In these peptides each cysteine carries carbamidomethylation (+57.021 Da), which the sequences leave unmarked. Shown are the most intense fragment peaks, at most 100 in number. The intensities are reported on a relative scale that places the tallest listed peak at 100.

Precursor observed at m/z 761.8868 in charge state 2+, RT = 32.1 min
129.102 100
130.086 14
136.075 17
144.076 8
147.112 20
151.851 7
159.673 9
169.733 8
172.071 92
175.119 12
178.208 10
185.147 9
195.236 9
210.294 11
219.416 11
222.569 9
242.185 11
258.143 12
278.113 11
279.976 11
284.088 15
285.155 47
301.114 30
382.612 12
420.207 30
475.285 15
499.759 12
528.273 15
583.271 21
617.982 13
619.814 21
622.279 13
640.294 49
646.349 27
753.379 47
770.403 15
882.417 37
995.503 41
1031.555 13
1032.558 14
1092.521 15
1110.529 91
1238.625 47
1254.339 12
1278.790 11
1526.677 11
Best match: NGLKDIELGYGSEK
Confidence: very strong
Calculated monoisotopic mass: 1521.7675 Da | Precursor mass error: -5.5 ppm | Bond coverage: 10 of 13 | Protein match: Peptidase family C45, acyl-coenzyme A:6-aminopenicillanic acid acyl-transferase (Fjoh_1076, A5FL17) | Precursor neutral mass: 1521.759 Da | Stretches of unproven order: N1-G2, G11-E13
Fragment ions: [(129.102, "y1-H2O"), (130.086, "y1-NH3"), (136.075, "imm(Y)"), (144.076, "a2"), (147.112, "y1"), (172.071, "b2"), (242.185, "int(LK)"), (258.143, "y2-H2O"), (278.113, "int(GYG)"), (285.155, "b3"), (420.207, "y4"), (528.273, "b5"), (583.271, "y5"), (619.814, "y11++"), (622.279, "y6-H2O"), (640.294, "y6"), (753.379, "y7"), (770.403, "b7"), (882.417, "y8"), (995.503, "y9"), (1092.521, "y10-H2O"), (1110.529, "y10"), (1238.625, "y11")]

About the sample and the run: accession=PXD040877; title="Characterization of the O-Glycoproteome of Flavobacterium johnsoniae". Species of origin: Flavobacterium johnsoniae UW101. The sample: strain: UW101; extract: SDS-PAGE gel bands, trypsin digest. The peptides come from proteins digested with trypsin. Recorded on Orbitrap Fusion Lumos.